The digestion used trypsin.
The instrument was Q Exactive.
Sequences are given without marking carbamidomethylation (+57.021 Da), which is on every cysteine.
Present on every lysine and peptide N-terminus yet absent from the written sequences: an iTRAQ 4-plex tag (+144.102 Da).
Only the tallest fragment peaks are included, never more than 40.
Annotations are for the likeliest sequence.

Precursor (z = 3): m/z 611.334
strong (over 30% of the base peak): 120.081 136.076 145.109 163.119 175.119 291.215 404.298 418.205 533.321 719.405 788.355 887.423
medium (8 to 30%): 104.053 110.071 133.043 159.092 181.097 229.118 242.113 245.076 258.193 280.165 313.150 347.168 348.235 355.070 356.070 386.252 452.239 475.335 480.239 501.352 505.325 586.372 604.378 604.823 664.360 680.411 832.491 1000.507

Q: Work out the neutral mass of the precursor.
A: That works out to 1830.980 Da: (m/z − 1.00728) × 3.

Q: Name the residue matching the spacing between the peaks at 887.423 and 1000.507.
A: The peaks are 113.084 apart, matching leucine or isoleucine (L/I) with residue mass 113.084.

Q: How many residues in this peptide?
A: Number of residues: 15.

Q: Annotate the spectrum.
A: 145.109 = cleaved tag, 229.118 = LD internal, 245.076 = DE internal, 291.215 = y1, 347.168 = b2, 404.298 = y2, 418.205 = b3, 475.335 = y3, 586.372 = y4-18, 604.378 = y4, 719.405 = y5, 788.355 = b7, 832.491 = y6, 887.423 = b8, 1000.507 = b9

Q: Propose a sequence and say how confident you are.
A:
1. SDAPTGDVLLDEALK, 0.99

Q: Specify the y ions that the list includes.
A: y1, y2, y3, y4, y5 and y6.